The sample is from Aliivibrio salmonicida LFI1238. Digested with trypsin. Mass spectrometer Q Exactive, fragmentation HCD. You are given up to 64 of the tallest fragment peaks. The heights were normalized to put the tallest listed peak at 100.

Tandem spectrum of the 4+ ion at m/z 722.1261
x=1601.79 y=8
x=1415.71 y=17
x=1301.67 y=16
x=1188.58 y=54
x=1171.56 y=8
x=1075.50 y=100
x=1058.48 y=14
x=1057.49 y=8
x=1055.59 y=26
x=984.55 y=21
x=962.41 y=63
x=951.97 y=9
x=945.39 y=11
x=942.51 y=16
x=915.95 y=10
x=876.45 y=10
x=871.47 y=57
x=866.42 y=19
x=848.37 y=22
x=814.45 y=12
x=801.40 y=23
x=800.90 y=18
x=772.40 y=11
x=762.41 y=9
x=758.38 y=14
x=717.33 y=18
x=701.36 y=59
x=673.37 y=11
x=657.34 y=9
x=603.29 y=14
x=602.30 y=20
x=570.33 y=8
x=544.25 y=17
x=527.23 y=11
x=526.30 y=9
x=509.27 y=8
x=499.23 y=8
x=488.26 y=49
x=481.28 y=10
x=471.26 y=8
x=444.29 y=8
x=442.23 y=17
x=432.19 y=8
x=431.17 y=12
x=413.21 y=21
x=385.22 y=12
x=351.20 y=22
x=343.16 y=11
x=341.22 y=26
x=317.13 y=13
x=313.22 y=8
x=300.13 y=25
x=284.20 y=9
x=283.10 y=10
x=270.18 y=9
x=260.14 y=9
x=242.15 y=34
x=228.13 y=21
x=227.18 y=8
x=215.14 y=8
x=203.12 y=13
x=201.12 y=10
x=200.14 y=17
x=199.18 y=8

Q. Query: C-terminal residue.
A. The residue is lysine (K).

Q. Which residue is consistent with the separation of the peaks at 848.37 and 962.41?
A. The step is 114.04; asparagine (N) has residue mass 114.04 and matches it.

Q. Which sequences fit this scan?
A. MKGDIGVIGLAVMGQNLILNMNDHGFK
Confidence in the match: 99%

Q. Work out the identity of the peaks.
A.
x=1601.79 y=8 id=none
x=1415.71 y=17 id=y12
x=1301.67 y=16 id=y11
x=1188.58 y=54 id=y10
x=1171.56 y=8 id=y10-NH3
x=1075.50 y=100 id=y9
x=1058.48 y=14 id=y9-NH3
x=1057.49 y=8 id=y9-H2O
x=1055.59 y=26 id=b11
x=984.55 y=21 id=b10
x=962.41 y=63 id=y8
x=951.97 y=9 id=none
x=945.39 y=11 id=y8-NH3
x=942.51 y=16 id=none
x=915.95 y=10 id=y16++
x=876.45 y=10 id=none
x=871.47 y=57 id=b9
x=866.42 y=19 id=y15++
x=848.37 y=22 id=y7
x=814.45 y=12 id=b8
x=801.40 y=23 id=y14++ isotope
x=800.90 y=18 id=y14++
x=772.40 y=11 id=none
x=762.41 y=9 id=none
x=758.38 y=14 id=none
x=717.33 y=18 id=y6
x=701.36 y=59 id=b7
x=673.37 y=11 id=a7
x=657.34 y=9 id=none
x=603.29 y=14 id=y5
x=602.30 y=20 id=b6
x=570.33 y=8 id=none
x=544.25 y=17 id=none
x=527.23 y=11 id=none
x=526.30 y=9 id=none
x=509.27 y=8 id=none
x=499.23 y=8 id=none
x=488.26 y=49 id=y4
x=481.28 y=10 id=none
x=471.26 y=8 id=none
x=444.29 y=8 id=none
x=442.23 y=17 id=none
x=432.19 y=8 id=b4
x=431.17 y=12 id=internal MGQN
x=413.21 y=21 id=internal GQNL
x=385.22 y=12 id=none
x=351.20 y=22 id=y3
x=343.16 y=11 id=internal GDIG
x=341.22 y=26 id=internal NLI
x=317.13 y=13 id=internal MGQ
x=313.22 y=8 id=none
x=300.13 y=25 id=internal GQN
x=284.20 y=9 id=internal IGL
x=283.10 y=10 id=none
x=270.18 y=9 id=internal IGV
x=260.14 y=9 id=b2
x=242.15 y=34 id=internal GLA
x=228.13 y=21 id=internal NL
x=227.18 y=8 id=internal LI
x=215.14 y=8 id=none
x=203.12 y=13 id=none
x=201.12 y=10 id=none
x=200.14 y=17 id=internal NL-CO
x=199.18 y=8 id=internal LI-CO

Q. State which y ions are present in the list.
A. y3, y4, y5, y6, y7, y8, y9, y10, y11, y12, y14, y15 and y16.

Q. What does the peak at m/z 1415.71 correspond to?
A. m/z 1415.71 corresponds to y12, i.e. the last 12 residues (NLILNMNDHGFK), charge 1+.

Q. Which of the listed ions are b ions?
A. b2, b4, b6, b7, b8, b9, b10 and b11.